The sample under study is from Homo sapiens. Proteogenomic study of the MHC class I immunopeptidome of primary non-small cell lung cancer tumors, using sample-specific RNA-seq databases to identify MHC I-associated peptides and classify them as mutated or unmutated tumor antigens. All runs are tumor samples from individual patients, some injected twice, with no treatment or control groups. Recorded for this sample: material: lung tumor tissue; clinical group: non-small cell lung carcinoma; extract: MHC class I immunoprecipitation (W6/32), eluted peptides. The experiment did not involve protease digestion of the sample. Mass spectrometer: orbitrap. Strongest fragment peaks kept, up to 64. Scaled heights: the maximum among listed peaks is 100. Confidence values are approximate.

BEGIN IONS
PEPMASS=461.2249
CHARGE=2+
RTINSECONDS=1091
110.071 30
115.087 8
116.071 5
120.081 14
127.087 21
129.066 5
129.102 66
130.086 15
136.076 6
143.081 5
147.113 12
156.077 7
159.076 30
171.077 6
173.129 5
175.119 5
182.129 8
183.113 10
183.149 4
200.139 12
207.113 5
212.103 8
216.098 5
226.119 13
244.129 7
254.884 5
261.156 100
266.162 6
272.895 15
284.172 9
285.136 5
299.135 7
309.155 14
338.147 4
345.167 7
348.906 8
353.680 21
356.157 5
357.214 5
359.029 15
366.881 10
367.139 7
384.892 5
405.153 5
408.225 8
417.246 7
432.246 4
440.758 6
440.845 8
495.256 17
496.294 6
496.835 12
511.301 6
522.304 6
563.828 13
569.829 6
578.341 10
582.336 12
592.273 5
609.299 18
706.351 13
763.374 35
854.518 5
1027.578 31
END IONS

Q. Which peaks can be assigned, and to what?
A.
147.113	y1 +K
261.156	y2 +N
408.225	y3 +F
495.256	y4 +S
609.299	y5 +N
706.351	y6 +P
353.680	y6²⁺
763.374	y7 +G
159.076	b2 +SA
216.098	b3 +G
129.102	y1-H2O
130.086	y1-NH3
244.129	y2-NH3
592.273	y5-NH3
345.167	y6-NH3²⁺
226.119	int AGP
299.135	int PNS
356.157	int GPNS
120.081	imm. F

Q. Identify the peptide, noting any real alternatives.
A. SAGPNSFNK 99%

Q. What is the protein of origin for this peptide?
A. PEST proteolytic signal-containing nuclear protein (PCNP, Q8WW12), residues 142 to 150.

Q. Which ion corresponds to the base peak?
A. m/z 261.156 is y2: the last 2 residues (NK), charge 1+.